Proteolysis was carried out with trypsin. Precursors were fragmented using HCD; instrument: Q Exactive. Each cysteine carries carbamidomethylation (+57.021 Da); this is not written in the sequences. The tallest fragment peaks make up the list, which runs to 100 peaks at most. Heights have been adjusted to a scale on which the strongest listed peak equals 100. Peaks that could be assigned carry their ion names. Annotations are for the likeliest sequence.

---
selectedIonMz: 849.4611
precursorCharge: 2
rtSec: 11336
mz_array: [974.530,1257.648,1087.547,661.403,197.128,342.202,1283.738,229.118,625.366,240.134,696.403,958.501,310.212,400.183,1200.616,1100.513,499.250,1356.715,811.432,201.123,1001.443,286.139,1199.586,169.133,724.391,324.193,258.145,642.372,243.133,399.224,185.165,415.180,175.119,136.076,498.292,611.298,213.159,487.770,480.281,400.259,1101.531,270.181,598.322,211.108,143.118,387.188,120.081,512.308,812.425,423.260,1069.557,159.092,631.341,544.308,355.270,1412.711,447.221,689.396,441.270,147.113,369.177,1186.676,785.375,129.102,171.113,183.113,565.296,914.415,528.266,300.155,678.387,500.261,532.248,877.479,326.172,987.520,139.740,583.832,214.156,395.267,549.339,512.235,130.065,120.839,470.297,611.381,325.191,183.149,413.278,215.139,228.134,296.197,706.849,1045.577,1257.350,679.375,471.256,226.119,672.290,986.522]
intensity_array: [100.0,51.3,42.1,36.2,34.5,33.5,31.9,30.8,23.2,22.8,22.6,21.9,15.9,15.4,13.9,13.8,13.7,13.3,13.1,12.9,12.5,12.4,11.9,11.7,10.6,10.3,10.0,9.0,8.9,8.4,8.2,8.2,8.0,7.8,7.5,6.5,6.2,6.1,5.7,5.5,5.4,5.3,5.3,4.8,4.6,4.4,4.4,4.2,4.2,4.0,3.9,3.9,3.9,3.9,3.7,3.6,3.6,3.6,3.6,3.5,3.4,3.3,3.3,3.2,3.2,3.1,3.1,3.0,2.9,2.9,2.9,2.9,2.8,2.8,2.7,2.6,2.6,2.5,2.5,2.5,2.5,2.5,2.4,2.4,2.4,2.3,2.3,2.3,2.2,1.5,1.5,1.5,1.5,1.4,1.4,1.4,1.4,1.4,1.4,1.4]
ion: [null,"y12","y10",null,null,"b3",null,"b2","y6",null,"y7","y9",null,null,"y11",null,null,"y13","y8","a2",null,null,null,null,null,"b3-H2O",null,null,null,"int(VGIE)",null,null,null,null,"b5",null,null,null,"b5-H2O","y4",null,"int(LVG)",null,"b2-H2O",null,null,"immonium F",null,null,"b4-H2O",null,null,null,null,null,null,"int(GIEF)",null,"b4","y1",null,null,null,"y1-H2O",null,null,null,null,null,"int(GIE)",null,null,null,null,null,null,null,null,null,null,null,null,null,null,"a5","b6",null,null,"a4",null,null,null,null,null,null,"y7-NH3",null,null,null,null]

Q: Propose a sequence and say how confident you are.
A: EVLVGIEFDAPQGPVK [99%]